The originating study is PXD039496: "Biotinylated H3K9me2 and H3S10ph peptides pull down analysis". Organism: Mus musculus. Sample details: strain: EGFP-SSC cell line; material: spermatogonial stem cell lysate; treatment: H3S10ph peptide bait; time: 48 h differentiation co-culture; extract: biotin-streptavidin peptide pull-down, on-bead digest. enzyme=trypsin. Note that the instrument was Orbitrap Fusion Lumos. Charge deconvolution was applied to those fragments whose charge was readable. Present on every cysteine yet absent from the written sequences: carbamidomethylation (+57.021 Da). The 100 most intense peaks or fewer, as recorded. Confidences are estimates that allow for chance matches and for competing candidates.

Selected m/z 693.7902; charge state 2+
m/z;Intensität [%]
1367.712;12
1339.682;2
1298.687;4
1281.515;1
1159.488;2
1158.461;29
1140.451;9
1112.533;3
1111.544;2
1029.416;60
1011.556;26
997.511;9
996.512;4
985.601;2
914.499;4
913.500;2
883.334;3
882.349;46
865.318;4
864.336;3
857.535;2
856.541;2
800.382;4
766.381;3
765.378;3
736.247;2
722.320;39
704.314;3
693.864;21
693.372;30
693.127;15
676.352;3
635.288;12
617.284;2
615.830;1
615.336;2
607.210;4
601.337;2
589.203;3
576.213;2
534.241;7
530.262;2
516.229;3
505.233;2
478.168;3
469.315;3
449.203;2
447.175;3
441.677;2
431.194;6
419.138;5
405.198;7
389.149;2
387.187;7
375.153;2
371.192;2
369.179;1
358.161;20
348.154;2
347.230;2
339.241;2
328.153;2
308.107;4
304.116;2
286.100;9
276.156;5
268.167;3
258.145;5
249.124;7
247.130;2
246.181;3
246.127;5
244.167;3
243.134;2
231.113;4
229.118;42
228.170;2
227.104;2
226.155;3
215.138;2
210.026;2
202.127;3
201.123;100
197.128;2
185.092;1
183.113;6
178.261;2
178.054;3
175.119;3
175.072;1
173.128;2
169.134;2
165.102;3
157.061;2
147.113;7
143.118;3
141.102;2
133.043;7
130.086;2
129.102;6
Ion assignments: y1 +K = 147.113, y2 +E = 276.156, y3 +E = 405.198, y4 +E = 534.241, y5 +T = 635.288, y6 +S = 722.320, y7 +C = 882.349, y7^2+ = 441.677, y8 +F = 1029.416, y9 +E = 1158.461, b2 +DL = 229.118, b3 +E = 358.161, b4 +F = 505.233, y1-18 = 129.102, y1-17 = 130.086, y2-18 = 258.145, y3-18 = 387.187, y4-18 = 516.229, y5-18 = 617.284, y6-18 = 704.314, y7-18 = 864.336, y7-17 = 865.318, y9-18 = 1140.451, a2 = 201.123, internal-LE-28 = 215.138, internal-LE = 243.134, internal-FC = 308.107, internal-STEE = 447.175, immonium C(cam) = 133.043, a2 iso1 = 202.127
Suggested sequence: DLEFCSTEEEK (0.99)
PTMs: only the fixed ones | Molecular formula: C57H87N13O25S | Theoretical neutral mass: 1385.5657 Da | Share of listed intensity explained: 61% | Cleavages seen: 9 of 10 | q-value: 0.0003 | Order not fixed by the main ion series: D1-L2